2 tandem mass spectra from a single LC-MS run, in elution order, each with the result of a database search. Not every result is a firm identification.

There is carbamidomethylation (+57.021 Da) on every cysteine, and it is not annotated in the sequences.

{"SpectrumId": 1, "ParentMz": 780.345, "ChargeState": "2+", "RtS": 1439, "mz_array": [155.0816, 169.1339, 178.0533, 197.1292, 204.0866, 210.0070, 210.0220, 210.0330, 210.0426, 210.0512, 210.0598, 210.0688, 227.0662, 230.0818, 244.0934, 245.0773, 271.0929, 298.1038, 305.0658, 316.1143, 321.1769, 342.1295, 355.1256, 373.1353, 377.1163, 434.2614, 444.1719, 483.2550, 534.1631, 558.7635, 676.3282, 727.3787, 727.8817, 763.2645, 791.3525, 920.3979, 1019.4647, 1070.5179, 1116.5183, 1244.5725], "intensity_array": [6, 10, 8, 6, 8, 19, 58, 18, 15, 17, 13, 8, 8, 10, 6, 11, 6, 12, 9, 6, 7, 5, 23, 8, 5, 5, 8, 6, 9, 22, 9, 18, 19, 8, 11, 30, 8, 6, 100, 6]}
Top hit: EDAGAPVEDS(fo)QGQTK - 0.65; or EDAGAPVEDSQGQT(fo)K - 0.20; or none of these - 0.15
Too few site-determining ions to place the modification firmly.
Source protein: Secretogranin-1 (Chgb, P16014)
Species: Mus musculus
Peak labels (best match): 1116.5183 is y10; 920.3979 is y8; 355.1256 is b4-H2O; 558.7635 is y10++; 298.1038 is b3-H2O; 245.0773 is b2; 791.3525 is y7; 169.1339 is internal PV-CO; 676.3282 is y6; 373.1353 is b4; 444.1719 is b5; 227.0662 is b2-H2O; 1019.4647 is y9; 244.0934 is internal S(fo)Q; 197.1292 is internal PV; 1244.5725 is y12; 316.1143 is b3

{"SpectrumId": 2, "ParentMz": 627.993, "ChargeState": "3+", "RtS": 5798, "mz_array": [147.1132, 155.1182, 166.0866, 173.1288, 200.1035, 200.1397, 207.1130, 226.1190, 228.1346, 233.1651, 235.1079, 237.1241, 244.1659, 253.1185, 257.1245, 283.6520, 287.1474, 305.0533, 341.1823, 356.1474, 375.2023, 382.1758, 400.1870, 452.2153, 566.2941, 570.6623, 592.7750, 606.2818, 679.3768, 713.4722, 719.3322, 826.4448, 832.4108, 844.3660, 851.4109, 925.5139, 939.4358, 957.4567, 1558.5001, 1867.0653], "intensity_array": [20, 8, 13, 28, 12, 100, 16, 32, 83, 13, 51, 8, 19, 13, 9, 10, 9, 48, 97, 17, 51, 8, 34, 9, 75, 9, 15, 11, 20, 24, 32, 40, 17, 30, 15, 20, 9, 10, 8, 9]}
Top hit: AQGLTEEDIVFLPQPD(-h2o)K - 0.90
Formula: C85H132N20O28
Share of listed intensity explained: 37%
Source protein: Prostaglandin-H2 D-isomerase (Ptgds, O09114)
Species: Mus musculus
Peak labels: 341.1823 is y3; 566.2941 is y5; 826.4448 is y7; 226.1190 is y2-H2O; 844.3660 is b8; 679.3768 is y6; 925.5139 is y8; 147.1132 is y1; 200.1035 is b2; 283.6520 is y5++; 957.4567 is b9; 939.4358 is b9-H2O; 257.1245 is b3; 452.2153 is y4-NH3

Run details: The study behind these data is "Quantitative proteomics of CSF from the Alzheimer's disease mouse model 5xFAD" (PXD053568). Taxon: Mus musculus. Digestion was done with trypsin. Acquisition details: instrument Q Exactive HF, fragmentation HCD.